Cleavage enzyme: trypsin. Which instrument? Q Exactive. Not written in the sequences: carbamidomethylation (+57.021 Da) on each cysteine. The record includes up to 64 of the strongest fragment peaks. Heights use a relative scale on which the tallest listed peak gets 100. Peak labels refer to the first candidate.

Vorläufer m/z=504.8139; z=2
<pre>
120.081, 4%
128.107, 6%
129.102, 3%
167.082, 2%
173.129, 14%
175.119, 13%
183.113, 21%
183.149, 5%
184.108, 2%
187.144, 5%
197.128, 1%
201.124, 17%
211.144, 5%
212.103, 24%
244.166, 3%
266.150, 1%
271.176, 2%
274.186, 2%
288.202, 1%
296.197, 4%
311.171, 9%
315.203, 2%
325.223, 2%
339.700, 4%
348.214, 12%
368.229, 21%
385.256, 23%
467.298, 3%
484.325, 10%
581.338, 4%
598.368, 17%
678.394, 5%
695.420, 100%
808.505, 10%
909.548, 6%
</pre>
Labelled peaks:
y1 +R: 175.119
y2 +I: 288.202
y3 +P: 385.256
y4 +V: 484.325
y5 +N: 598.368
y6 +P: 695.420
y6^2: 348.214
y7 +I: 808.505
y8 +T: 909.548
b2 +VT: 201.124
y2-NH3: 271.176
y3-NH3: 368.229
y4-NH3: 467.298
y5-NH3: 581.338
y6-NH3: 678.394
y6-NH3^2: 339.700
b2-H2O: 183.113
b3-H2O: 296.197
a2: 173.129
internal IP-CO: 183.149
internal PN-CO: 184.108
internal VP: 197.128
internal IP: 211.144
internal PN: 212.103
internal PNV: 311.171
Matches:
1) VTIPNVPIR (prob. 0.99)
Modifications: none | Chemical formula: C46H81N13O12 | Monoisotopic mass: 1007.6128 Da | Mass error: +0.5 ppm | Bonds covered: 8 of 8